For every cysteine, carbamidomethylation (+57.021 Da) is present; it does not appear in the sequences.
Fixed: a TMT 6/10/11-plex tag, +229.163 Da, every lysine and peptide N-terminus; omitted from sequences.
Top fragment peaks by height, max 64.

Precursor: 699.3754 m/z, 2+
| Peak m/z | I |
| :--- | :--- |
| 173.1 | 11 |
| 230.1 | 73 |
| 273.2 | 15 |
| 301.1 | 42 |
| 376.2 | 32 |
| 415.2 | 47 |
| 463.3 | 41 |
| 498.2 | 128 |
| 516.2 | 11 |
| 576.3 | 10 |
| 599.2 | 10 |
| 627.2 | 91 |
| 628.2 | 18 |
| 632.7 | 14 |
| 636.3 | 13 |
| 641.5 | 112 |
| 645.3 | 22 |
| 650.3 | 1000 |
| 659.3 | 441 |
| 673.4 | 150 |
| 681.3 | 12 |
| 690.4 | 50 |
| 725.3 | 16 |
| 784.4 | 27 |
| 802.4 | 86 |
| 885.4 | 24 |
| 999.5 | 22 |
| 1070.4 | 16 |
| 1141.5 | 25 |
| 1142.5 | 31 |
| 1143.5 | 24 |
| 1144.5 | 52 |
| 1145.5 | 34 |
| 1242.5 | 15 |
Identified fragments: 376.2 is y1 +K, 463.3 is y2 +S, 576.3 is y3 +I, 673.4 is y4 +P, 802.4 is y5 +E, 301.1 is b1 +A, 415.2 is b2 +N, 725.3 is b4 +T(ph)E, 784.4 is y5-H2O, 885.4 is y6-H3PO4, 999.5 is y7-H3PO4, 498.2 is b3-H3PO4, 627.2 is b4-H3PO4, 273.2 is a1, 650.3 is prec-H3PO4++, 690.4 is prec-H2O++, 628.2 is b4-H3PO4 isotope
Candidate sequences:
#1 ANT(ph)EPISK (0.99)
Monoisotopic mass: 1396.7369 Da | Error: -0.5 ppm | Explained intensity: 66% | Cleavages seen: 7 of 7 | Residues whose order the peaks leave open: none

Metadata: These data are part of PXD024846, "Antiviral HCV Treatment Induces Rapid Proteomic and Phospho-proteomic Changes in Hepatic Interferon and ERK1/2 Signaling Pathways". Organism(s): Homo sapiens. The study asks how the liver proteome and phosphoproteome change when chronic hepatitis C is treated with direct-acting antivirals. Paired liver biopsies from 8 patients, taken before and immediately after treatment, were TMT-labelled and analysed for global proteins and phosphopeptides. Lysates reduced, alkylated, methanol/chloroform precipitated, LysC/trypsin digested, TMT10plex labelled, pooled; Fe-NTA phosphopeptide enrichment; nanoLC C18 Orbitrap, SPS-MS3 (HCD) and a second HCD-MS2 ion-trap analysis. Sample details: material: liver biopsy; clinical group: chronic hepatitis C virus infection; treatment: before and after direct-acting antiviral therapy mixed in TMT plex. The data come from Orbitrap Fusion. MS2 resolution: low (0.5 m/z tolerance).